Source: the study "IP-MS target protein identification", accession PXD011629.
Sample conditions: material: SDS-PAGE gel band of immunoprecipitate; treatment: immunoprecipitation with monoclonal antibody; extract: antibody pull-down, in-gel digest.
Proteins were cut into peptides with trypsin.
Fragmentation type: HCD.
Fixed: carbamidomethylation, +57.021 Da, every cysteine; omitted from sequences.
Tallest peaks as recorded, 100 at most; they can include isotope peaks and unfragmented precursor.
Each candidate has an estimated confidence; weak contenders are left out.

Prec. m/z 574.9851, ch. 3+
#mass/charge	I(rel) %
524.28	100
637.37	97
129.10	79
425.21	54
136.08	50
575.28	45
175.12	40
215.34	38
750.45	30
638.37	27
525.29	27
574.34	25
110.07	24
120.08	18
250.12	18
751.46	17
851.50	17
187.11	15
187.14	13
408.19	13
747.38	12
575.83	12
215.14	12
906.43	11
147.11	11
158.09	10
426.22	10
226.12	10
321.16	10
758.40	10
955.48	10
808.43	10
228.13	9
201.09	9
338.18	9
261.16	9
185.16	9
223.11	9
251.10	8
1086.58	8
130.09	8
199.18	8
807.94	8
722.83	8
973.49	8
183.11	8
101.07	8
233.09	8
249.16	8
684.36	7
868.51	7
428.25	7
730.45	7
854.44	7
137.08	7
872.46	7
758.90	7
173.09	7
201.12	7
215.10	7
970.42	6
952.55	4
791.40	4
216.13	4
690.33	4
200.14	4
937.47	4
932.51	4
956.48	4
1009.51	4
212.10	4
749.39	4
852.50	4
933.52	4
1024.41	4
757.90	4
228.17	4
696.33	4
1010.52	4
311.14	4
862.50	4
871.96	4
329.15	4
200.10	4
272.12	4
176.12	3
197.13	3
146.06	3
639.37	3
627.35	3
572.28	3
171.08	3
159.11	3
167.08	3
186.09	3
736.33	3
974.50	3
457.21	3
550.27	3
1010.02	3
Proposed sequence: VKAEAQGSTTLLVSYR
How sure: high, 98%
Modifications: none | Elemental formula: C75H127N21O25 | Calculated monoisotopic mass: 1721.9312 Da | Matched intensity: 57% | Backbone bonds with an ion: 12 of 15 | Taxon: Homo sapiens | Precursor neutral mass: 1721.933 Da | Residues whose order the peaks leave open: V1-K2, A3-E4, A5-Q6
Peak assignments: y_1 = 175.12, y_2 = 338.18, y_3 = 425.21, y_4 = 524.28, y_5 = 637.37, y_6 = 750.45, y_7 = 851.50, y_8 = 952.55, b_2 = 228.17, b_4 = 428.25, b_6 = 627.35, b_7 = 684.36, b_10 = 973.49, b_11 = 1086.58, y_1-NH3 = 158.09, y_2-NH3 = 321.16, y_3-NH3 = 408.19, b_9-H2O = 854.44, b_10-H2O = 955.48, internal VS-CO = 159.11, internal AE-CO = 173.09, internal QG = 186.09, internal VS = 187.11, internal TL-CO = 187.14, internal TL-H2O = 197.13, internal AQ = 200.10, internal KA = 200.14, internal AE = 201.09, internal TL = 215.14, internal SY-CO = 223.11, internal SY-H2O = 233.09, internal SY = 251.10, internal AEA = 272.12, internal EAQ-H2O = 311.14, internal EAQ = 329.15, immonium Q = 101.07, immonium Y = 136.08, immonium Y isotope = 137.08, y_1 isotope = 176.12, y_3 isotope = 426.22, y_4 isotope = 525.29, y_5 isotope = 638.37, y_5 2nd isotope = 639.37, y_6 isotope = 751.46, y_7 isotope = 852.50, b_10-H2O isotope = 956.48, b_10 isotope = 974.50